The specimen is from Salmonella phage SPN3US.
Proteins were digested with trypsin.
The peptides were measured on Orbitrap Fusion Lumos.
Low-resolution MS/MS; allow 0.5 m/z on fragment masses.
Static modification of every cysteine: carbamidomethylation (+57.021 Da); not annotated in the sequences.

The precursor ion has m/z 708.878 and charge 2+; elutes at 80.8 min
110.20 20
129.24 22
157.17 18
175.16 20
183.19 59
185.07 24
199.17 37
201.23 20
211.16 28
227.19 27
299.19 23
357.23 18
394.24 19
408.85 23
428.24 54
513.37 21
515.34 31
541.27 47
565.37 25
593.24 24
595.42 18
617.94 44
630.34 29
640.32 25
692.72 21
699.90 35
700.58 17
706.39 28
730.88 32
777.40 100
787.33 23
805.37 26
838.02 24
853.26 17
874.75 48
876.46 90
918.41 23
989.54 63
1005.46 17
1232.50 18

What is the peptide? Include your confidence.
  PSNELVFDLINR | 99%

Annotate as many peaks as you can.
a_2 or y_1-H2O (157.17), y_1 (175.16), b_2 (185.07), b_3 (299.19), b_4 (428.24), y_4 (515.34), b_5 (541.27), y_5 (630.34), b_6 (640.32), parent-H2O++ (699.90), y_6 (777.40), b_7 (787.33), y_7 (876.46), y_8 (989.54), y_10 (1232.50)